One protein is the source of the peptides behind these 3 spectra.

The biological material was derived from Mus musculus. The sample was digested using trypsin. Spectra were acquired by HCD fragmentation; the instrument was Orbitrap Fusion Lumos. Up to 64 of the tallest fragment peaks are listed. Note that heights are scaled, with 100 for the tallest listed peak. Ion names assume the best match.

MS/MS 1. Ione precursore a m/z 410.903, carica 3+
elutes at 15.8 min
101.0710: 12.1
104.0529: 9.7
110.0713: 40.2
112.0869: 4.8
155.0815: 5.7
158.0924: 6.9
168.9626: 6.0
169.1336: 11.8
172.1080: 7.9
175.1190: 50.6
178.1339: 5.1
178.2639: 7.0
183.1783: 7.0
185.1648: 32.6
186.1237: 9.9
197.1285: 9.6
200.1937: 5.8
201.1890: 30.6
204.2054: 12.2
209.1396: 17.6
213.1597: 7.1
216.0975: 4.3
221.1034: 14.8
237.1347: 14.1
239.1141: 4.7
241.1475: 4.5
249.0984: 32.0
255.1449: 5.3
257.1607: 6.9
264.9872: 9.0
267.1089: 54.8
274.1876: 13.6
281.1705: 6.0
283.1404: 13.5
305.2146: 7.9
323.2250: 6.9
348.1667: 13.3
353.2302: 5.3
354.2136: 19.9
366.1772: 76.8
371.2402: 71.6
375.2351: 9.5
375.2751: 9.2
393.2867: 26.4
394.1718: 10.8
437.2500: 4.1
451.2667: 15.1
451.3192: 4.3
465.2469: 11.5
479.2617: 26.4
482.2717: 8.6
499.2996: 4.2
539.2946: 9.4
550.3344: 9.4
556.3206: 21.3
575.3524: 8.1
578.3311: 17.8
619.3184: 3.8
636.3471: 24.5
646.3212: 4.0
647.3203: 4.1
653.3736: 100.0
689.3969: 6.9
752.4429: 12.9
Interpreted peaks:
| m/z | ion |
|---|---|
| 175.1190 | y1 +R |
| 274.1876 | y2 +V |
| 371.2402 | y3 +P |
| 186.1237 | y3^2 |
| 499.2996 | y4 +Q |
| 556.3206 | y5 +G |
| 653.3736 | y6 +P |
| 752.4429 | y7 +V |
| 213.1597 | b2 +LV |
| 479.2617 | b4 +EH |
| 578.3311 | b5 +V |
| 158.0924 | y1-NH3 |
| 257.1607 | y2-NH3 |
| 353.2302 | y3-H2O |
| 354.2136 | y3-NH3 |
| 482.2717 | y4-NH3 |
| 539.2946 | y5-NH3 |
| 636.3471 | y6-NH3 |
| 185.1648 | a2 |
| 451.2667 | a4 |
| 550.3344 | a5 |
| 155.0815 | int PG |
| 169.1336 | int VP-CO |
| 197.1285 | int VP |
| 209.1396 | int HV-CO |
| 237.1347 | int HV |
| 239.1141 | int EH-CO |
| 249.0984 | int EH-H2O |
| 267.1089 | int EH |
| 283.1404 | int PGQ |
| 348.1667 | int VEH-H2O |
| 366.1772 | int VEH |
| 465.2469 | int VEHV |
| 101.0710 | imm(Q) |
| 110.0713 | imm(H) |
| 112.0869 | imm(R-NH3) |
Rank 1: LVEHVPGQPVR (very high)

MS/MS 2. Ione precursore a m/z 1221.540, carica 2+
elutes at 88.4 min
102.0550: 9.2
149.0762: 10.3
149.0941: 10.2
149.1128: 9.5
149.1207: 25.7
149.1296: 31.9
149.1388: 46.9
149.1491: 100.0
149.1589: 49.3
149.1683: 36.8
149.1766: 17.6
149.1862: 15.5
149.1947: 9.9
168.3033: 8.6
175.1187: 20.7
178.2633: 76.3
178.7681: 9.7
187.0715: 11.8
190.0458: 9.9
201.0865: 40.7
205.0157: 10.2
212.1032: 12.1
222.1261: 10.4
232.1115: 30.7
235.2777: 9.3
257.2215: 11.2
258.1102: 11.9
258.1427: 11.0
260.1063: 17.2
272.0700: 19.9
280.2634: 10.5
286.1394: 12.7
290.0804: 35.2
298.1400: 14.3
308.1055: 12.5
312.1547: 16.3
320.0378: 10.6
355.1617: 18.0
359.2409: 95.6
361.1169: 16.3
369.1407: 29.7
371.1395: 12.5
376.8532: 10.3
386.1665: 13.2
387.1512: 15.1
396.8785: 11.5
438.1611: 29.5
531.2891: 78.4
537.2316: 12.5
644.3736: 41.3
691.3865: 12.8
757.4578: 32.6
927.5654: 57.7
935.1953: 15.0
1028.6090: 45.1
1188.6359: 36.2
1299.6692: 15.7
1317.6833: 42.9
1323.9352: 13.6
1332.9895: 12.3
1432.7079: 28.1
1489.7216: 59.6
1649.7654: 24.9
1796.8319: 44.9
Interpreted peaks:
| m/z | ion |
|---|---|
| 175.1187 | y1 +R |
| 359.2409 | y3 +LA |
| 531.2891 | y5 +GD |
| 644.3736 | y6 +L |
| 757.4578 | y7 +L |
| 927.5654 | y9 +GL |
| 1028.6090 | y10 +T |
| 1188.6359 | y11 +C[Carbamidomethyl] |
| 1317.6833 | y12 +E |
| 1432.7079 | y13 +D |
| 1489.7216 | y14 +G |
| 1649.7654 | y15 +C[Carbamidomethyl] |
| 1796.8319 | y16 +F |
| 187.0715 | b2 +EG |
| 258.1102 | b3 +A |
| 387.1512 | b4 +E |
| 1299.6692 | y12-H2O |
| 369.1407 | b4-H2O |
| 102.0550 | a1 |
| 201.0865 | int AE |
| 232.1115 | int C[Carbamidomethyl]V-CO |
| 260.1063 | int C[Carbamidomethyl]V |
| 272.0700 | int EC[Carbamidomethyl]-H2O |
| 286.1394 | int LGD |
| 290.0804 | int EC[Carbamidomethyl] |
| 308.1055 | int FC[Carbamidomethyl] |
| 361.1169 | int AEC[Carbamidomethyl] |
Rank 1: EGAEC[Carbamidomethyl]VFC[Carbamidomethyl]GDEC[Carbamidomethyl]TGLLLGDLAR (very high)

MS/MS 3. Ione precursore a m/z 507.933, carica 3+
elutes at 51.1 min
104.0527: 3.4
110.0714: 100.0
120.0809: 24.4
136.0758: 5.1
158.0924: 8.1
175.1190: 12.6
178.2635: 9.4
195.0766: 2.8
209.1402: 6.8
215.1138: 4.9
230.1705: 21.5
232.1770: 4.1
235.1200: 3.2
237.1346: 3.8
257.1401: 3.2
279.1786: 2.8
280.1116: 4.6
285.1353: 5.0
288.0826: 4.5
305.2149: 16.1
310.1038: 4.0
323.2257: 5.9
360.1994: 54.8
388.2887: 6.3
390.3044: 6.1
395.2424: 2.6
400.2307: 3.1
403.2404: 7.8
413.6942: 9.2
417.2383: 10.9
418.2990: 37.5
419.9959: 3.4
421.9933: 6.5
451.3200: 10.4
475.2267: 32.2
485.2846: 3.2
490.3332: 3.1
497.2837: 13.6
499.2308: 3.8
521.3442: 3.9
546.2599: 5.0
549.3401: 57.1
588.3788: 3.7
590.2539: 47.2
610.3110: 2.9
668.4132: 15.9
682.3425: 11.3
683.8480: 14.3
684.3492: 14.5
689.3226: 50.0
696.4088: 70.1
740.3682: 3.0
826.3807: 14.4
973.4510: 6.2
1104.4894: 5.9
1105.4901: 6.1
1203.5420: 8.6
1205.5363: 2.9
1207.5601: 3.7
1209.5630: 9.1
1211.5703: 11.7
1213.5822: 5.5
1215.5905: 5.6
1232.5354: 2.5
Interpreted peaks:
| m/z | ion |
|---|---|
| 175.1190 | y1 +R |
| 360.1994 | y4 +GAG |
| 475.2267 | y5 +N[Deamidated] |
| 590.2539 | y6 +D |
| 689.3226 | y7 +V |
| 826.3807 | y8 +H |
| 413.6942 | y8^2 |
| 973.4510 | y9 +F |
| 1104.4894 | y10 +M |
| 418.2990 | b1 +[TMTpro]-L |
| 549.3401 | b2 +M |
| 696.4088 | b3 +F |
| 417.2383 | b4^2 +H |
| 610.3110 | b8^2 |
| 158.0924 | y1-NH3 |
| 215.1138 | y2-NH3 |
| 390.3044 | a1 |
| 521.3442 | a2 |
| 668.4132 | a3 |
| 209.1402 | int HV-CO |
| 237.1346 | int HV |
| 257.1401 | int FH-CO |
| 285.1353 | int FH |
| 288.0826 | int DN[Deamidated]G |
| 499.2308 | int FHVD |
| 104.0527 | imm(M) |
| 110.0714 | imm(H) |
| 120.0809 | imm(F) |
| 305.2149 | tag ion |
| 1105.4901 | y10 M+1 |
Rank 1: [TMTpro]-LMFHVDN[Deamidated]GAGR (very high)

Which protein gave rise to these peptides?
Laminin subunit alpha-2 (Lama2, Q60675).